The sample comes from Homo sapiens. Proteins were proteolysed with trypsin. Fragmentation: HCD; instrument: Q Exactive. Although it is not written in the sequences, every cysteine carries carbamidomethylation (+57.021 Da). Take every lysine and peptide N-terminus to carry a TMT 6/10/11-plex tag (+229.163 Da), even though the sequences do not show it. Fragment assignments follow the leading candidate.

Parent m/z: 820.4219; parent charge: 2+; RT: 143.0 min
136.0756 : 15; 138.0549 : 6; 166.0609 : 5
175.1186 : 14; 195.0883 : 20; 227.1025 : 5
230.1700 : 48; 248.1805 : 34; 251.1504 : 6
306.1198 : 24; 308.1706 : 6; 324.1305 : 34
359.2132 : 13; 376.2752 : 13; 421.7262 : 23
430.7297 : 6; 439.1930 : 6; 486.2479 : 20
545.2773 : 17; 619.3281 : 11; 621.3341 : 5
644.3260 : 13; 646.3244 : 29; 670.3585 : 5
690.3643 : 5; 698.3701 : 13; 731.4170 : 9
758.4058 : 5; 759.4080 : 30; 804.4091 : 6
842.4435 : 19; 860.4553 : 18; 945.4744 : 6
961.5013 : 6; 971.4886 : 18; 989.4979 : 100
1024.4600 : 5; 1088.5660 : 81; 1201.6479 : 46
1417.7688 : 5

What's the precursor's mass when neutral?
Computed: 1638.829 Da. Method: (m/z − 1.00728) × 2.

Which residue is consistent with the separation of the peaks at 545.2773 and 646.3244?
The spacing of 101.0471 matches threonine (T), whose residue mass is 101.0477.

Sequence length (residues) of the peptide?
13 residues.

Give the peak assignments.
y4 439.1930; b1 +E 359.2132; b3 +GE 545.2773; b4 +T 646.3244; b5 +I 759.4080; b6 +T 860.4553; b7 +E 989.4979; b8 +V 1088.5660; b9 +I 1201.6479; b11^2 +HG 698.3701; y2-H2O 227.1025; b6-H2O 842.4435; b7-H2O 971.4886; a5 731.4170; a7 961.5013; internal HG 195.0883; internal IH 251.1504; internal HGE-H2O 306.1198; internal IHG 308.1706; internal HGE 324.1305; tag ion 230.1700

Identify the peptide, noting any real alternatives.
{"EGETITEVIHGEP": "very high, 99%"}

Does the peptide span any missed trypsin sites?
None.

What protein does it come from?
Periostin (POSTN, Q15063), residues 716 to 728.

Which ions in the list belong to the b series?
b1, b3, b4, b5, b6, b7, b8, b9 and b11.

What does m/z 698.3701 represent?
The ion b11^2 accounts for m/z 698.3701: the first 11 residues (EGETITEVIHG), charge 2+.